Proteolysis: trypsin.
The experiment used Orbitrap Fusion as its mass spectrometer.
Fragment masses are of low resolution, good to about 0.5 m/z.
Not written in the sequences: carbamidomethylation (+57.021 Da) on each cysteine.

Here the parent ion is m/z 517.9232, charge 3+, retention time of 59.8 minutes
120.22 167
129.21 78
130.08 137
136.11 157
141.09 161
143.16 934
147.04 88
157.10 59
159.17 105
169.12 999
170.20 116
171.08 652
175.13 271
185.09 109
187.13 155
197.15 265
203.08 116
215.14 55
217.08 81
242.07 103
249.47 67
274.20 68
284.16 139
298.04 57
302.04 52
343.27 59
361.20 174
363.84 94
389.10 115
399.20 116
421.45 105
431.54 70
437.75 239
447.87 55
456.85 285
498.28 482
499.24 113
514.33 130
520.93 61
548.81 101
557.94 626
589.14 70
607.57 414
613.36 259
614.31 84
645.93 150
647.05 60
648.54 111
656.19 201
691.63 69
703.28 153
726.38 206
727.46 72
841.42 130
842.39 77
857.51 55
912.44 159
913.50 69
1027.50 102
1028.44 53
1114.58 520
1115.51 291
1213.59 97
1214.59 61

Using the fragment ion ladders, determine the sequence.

The precursor m/z of 517.9232 at charge 3+ translates to a neutral mass of 1550.748 Da.

y series, read from the C-terminus, starting from water plus a proton (19.018):
y1 175.13: +156.11 = R
y2 361.20: +186.07 = W
y3 498.28: +137.08 = H
y4 613.36: +115.08 = D
y5 726.38: +113.02 = L/I
y6 841.42: +115.04 = D
y7 912.44: +71.02 = A
y8 1027.50: +115.06 = D
y9 1114.58: +87.08 = S
y10 1213.59: +99.01 = V
The gap from the last y ion to the whole peptide (MH+) is 338.17, which corresponds to a gap, left open

b series (read from the N-terminus; start 1.007, a proton):
b2 171.08: +170.07 = tentatively A + V, or G + L/I, order unknown
b3 242.07: +70.99 = A

The complement of y 1213.59 lies 97.10 from b 242.07: P

That gives {170.07}APVSDADLDHWR; these steps do not settle the rest. L is written for L/I.

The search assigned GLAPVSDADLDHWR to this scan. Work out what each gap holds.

- GL: calculated 170.106, observed 170.07
Calculated mass 1550.748 Da; observed 1550.748 Da.

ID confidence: 99%
Fragment matches: 143.16 a2 | 157.10 y1-H2O | 159.17 imm(W) | 171.08 b2 | 175.13 y1 | 242.07 b3 | 361.20 y2 | 363.84 y5++ | 421.45 y6++ | 437.75 y11+++ | 447.87 y7-H2O++ | 456.85 y7++ | 498.28 y3 | 499.24 y3 isotope | 514.33 y8++ | 548.81 y9-H2O++ | 557.94 y9++ | 607.57 y10++ | 613.36 y4 | 614.31 y4 isotope | 656.19 y11++ | 691.63 y12++ | 726.38 y5 | 727.46 y5 isotope | 841.42 y6 | 842.39 y6 isotope | 912.44 y7 | 913.50 y7 isotope | 1027.50 y8 | 1028.44 y8 isotope | 1114.58 y9 | 1115.51 y9 isotope | 1213.59 y10 | 1214.59 y10 isotope